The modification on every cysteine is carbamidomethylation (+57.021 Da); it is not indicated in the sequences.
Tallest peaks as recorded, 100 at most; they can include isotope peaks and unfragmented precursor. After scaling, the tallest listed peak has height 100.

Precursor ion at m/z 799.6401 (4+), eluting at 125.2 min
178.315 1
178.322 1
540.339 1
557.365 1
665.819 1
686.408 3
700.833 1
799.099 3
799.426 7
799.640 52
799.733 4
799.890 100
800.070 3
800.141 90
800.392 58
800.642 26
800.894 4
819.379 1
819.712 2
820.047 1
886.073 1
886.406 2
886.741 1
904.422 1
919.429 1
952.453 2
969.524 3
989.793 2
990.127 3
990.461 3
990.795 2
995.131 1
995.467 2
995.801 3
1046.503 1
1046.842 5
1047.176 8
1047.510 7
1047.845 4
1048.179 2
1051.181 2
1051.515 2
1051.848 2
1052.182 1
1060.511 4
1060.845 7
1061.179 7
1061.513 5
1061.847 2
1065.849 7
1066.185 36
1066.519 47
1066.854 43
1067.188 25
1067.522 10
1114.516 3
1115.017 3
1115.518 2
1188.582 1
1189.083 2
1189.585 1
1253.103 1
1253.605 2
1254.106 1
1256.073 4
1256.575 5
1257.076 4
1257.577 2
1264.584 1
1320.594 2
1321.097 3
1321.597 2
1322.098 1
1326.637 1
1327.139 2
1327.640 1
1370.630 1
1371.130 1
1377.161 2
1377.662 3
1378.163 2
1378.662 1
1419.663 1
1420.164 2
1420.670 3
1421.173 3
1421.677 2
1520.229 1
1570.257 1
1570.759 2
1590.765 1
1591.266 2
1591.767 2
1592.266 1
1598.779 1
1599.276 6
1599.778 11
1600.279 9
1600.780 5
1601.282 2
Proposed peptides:
1. LVEVVEAPDHPWFVACQFHPEFTSTPR: 0.99
Formula: C148H211N37O41S | Precursor error: +0.9 ppm | Matched intensity: 56% | Bond coverage: 12 of 26 | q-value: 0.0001 | Measured neutral mass: 3194.531 Da | Residues whose order the peaks leave open: L1-V2, P8-D9, H10-W12, F13-C16, Q17-P20, S24-R27
Assignments:
mz,ion
540.34,b5
557.37,c5
665.82,z11²⁺
686.41,c6
799.64,p⁴⁺
799.89,p⁴⁺ iso1
800.14,p⁴⁺ iso2
800.39,p⁴⁺ iso3
819.38,y20³⁺
819.71,y20³⁺ iso1
820.05,y20³⁺ iso2
886.07,y22³⁺
886.41,y22³⁺ iso1
886.74,y22³⁺ iso2
904.42,z15²⁺
969.52,c9
989.79,z25³⁺
990.13,z25³⁺ iso1
990.46,z25³⁺ iso2
990.80,z25³⁺ iso3
995.13,y25³⁺
995.47,y25³⁺ iso1
995.80,y25³⁺ iso2
1065.85,p³⁺
1114.52,z18²⁺
1115.02,z18²⁺ iso1
1115.52,z18²⁺ iso2
1188.58,c20²⁺
1189.08,c20²⁺ iso1
1189.59,c20²⁺ iso2
1253.10,c21²⁺
1253.61,c21²⁺ iso1
1254.11,c21²⁺ iso2
1256.07,z21²⁺
1256.58,z21²⁺ iso1
1257.08,z21²⁺ iso2
1257.58,z21²⁺ iso3
1320.59,z22²⁺
1321.10,z22²⁺ iso1
1321.60,z22²⁺ iso2
1322.10,z22²⁺ iso3
1326.64,c22²⁺
1327.14,c22²⁺ iso1
1327.64,c22²⁺ iso2
1377.16,c23²⁺
1377.66,c23²⁺ iso1
1378.16,c23²⁺ iso2
1378.66,c23²⁺ iso3
1419.66,z24²⁺
1420.16,z24²⁺ iso1
1420.67,z24²⁺ iso2
1421.17,z24²⁺ iso3

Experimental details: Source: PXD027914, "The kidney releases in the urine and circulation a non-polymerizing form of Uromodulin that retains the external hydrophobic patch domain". Conditions of this sample: organism: Homo sapiens; method: Orbitrap Fusion Lumos, trypsin digest, EThcD. The protease used was trypsin. Fragmented by EThcD.